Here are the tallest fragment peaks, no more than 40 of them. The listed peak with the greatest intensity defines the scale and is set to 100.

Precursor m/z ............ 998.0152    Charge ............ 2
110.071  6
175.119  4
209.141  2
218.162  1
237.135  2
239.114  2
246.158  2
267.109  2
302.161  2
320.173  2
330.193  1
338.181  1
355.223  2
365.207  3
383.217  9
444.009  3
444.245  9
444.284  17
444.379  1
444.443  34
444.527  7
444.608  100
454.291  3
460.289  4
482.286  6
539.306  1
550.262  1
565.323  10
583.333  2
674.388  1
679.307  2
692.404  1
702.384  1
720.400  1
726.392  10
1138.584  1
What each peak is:
imm H: 110.071
y1: 175.119
a1: 218.162
b1: 246.158
int. HVT-18: 320.173
int. HVT: 338.181
a2: 355.223
b2-18: 365.207
b2: 383.217
a3: 454.291
y4: 460.289
b3: 482.286
int. PISDH: 550.262
b4-18: 565.323
b4: 583.333
int. PISDHE: 679.307
b5-18: 702.384
y6: 726.392
y10: 1138.584
Rank 1: [iTRAQ4plex]-THVTHHPISDHEATLR
Reliability: highly likely
Alternative assignments: [iTRAQ4plex]-THVTHHPLSDHEATLR, less likely
Mass alone cannot separate the I and L versions.
Mods: an iTRAQ 4-plex tag on the N-terminus; Molecular formula: C83[13C]3H135N28[15N]O26; Calculated mass: 1994.0204 Da; Error: -2.3 ppm; Share of listed intensity explained: 28%; Bond coverage: 8 of 15; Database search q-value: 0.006; Neutral mass: 1994.016 Da; Order taken from the database: P7-D10, H11-E12, A13-L15

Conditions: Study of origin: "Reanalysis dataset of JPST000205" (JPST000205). organism=Homo sapiens. Experimental condition: strain: HCT116; material: cells; health: colorectal cancer; itraq mix: metastatic clone (116, 117) vs non-metastatic parent clone (114, 115). Cleavage enzyme: trypsin. Run on LTQ Orbitrap Velos.